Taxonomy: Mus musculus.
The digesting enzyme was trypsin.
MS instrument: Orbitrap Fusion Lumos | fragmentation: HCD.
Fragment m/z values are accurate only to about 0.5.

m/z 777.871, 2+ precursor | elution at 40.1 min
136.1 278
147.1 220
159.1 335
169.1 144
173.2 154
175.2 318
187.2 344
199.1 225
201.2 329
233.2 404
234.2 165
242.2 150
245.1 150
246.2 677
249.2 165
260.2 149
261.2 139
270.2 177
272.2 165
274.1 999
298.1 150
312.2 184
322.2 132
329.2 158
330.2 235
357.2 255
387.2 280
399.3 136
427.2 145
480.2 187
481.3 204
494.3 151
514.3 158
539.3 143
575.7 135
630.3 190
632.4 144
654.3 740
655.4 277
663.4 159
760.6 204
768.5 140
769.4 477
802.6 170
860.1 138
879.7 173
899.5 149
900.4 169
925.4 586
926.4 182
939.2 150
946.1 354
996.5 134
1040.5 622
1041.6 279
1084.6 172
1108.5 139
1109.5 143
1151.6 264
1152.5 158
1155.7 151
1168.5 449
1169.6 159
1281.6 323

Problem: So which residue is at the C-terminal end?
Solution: R, arginine.

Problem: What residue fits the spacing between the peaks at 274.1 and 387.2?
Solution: A difference of 113.1 is observed; it matches leucine or isoleucine (L/I), residue mass 113.1.

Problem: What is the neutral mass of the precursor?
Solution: Subtract 1.00728 from the m/z and multiply the result by 2: 1553.727 Da.

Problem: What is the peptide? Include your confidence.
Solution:
1. SWLQDGVDGFQFR (prob. 99%)

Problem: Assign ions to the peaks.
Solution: 159.1 [imm(W)], 175.2 [y1], 246.2 [a2], 274.1 [b2], 322.2 [y2], 387.2 [b3], 630.3 [b5], 654.3 [y5], 655.4 [y5 13C], 769.4 [y6], 925.4 [y8], 926.4 [y8 13C], 1040.5 [y9], 1041.6 [y9 13C], 1151.6 [y10-NH3], 1152.5 [y10-NH3 13C], 1168.5 [y10], 1169.6 [y10 13C], 1281.6 [y11]

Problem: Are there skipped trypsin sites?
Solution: No site was missed.